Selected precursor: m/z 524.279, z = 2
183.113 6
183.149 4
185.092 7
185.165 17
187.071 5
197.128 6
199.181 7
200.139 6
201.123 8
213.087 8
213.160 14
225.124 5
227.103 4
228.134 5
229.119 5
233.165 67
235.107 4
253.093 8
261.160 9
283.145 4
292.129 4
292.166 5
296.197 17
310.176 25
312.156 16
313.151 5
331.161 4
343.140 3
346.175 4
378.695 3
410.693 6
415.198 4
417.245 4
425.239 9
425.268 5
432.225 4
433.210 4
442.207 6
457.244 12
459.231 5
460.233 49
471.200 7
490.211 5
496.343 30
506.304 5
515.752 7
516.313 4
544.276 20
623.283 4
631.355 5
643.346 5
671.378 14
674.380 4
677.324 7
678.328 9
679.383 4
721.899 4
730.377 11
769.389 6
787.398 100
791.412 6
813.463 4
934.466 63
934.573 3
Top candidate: IFGSVSFYK, 0.99
Elemental formula: C52H74N10O13
Calculated mass: 1046.5437 Da
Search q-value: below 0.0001
Fragment matches:
183.113 6 unassigned
183.149 4 unassigned
185.092 7 unassigned
185.165 17 unassigned
187.071 5 unassigned
197.128 6 unassigned
199.181 7 unassigned
200.139 6 unassigned
201.123 8 unassigned
213.087 8 unassigned
213.160 14 unassigned
225.124 5 unassigned
227.103 4 unassigned
228.134 5 unassigned
229.119 5 unassigned
233.165 67 a2
235.107 4 internal SF
253.093 8 unassigned
261.160 9 b2
283.145 4 unassigned
292.129 4 internal FGS
292.166 5 y2-H2O
296.197 17 unassigned
310.176 25 y2
312.156 16 unassigned
313.151 5 unassigned
331.161 4 internal GSVS
343.140 3 unassigned
346.175 4 unassigned
378.695 3 unassigned
410.693 6 unassigned
415.198 4 unassigned
417.245 4 unassigned
425.239 9 unassigned
425.268 5 unassigned
432.225 4 unassigned
433.210 4 unassigned
442.207 6 unassigned
457.244 12 y3
459.231 5 unassigned
460.233 49 unassigned
471.200 7 unassigned
490.211 5 unassigned
496.343 30 unassigned
506.304 5 unassigned
515.752 7 unassigned
516.313 4 unassigned
544.276 20 y4
623.283 4 unassigned
631.355 5 unassigned
643.346 5 y5
671.378 14 unassigned
674.380 4 unassigned
677.324 7 unassigned
678.328 9 unassigned
679.383 4 unassigned
721.899 4 unassigned
730.377 11 y6
769.389 6 y7-H2O
787.398 100 y7
791.412 6 unassigned
813.463 4 unassigned
934.466 63 y8
934.573 3 unassigned

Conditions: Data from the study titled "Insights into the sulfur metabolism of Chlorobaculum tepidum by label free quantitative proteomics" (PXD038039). The material is from Chlorobaculum tepidum TLS. Recorded for this sample: material: whole cell lysate; time: 20 hours post incubation. The proteins were cleaved with trypsin. Dissociation method: HCD.